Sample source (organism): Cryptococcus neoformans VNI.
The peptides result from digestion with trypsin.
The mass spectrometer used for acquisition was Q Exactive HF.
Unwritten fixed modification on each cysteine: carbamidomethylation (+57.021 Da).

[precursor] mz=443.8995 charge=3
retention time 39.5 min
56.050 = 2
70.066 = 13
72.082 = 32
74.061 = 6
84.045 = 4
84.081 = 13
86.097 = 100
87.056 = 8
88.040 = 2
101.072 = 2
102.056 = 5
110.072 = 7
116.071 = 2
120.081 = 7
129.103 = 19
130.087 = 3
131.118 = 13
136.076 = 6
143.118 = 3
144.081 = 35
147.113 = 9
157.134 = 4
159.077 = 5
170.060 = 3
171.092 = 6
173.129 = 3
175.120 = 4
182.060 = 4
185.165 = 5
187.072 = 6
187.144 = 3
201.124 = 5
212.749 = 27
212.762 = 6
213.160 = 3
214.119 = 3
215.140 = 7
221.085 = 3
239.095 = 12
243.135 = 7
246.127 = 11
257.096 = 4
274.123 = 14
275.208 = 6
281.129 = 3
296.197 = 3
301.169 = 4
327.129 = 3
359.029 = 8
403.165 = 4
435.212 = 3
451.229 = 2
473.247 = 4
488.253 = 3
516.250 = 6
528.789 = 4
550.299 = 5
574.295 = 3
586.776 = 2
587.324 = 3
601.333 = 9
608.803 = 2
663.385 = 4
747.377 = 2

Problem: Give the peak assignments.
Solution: 147.113 is y1, 74.061 is y1++, 275.208 is y2, 601.333 is y5, 301.169 is y5++, 528.789 is y9++, 608.803 is y10++, 274.123 is b2, 516.250 is b4, 129.103 is y1-H2O, 130.087 is y1-NH3, 246.127 is a2, 488.253 is a4, 214.119 is internal-VN, 215.140 is internal-IE-CO, 243.135 is internal-IE, 327.129 is internal-PND, 403.165 is internal-CIE, 70.066 is imm(P), 72.082 is imm(V), 84.045 is imm(E-H2O), 84.081 is imm(K-NH3), 86.097 is imm(L/I), 87.056 is imm(N), 88.040 is imm(D), 102.056 is imm(E)

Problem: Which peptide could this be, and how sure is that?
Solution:
1. LCIEVNPNDKK - firm, 99%

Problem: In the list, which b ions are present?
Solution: b2 and b4.

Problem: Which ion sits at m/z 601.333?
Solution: The ion y5 accounts for m/z 601.333: the last 5 residues (PNDKK), charge 1+.

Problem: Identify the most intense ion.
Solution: The ion imm(L/I) gives the peak at m/z 86.097; it corresponds to the immonium ion of leucine or isoleucine.

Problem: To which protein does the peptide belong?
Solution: Translation initiation factor RLI1 (CNAG_00754, J9VJY1), residues 37 to 47.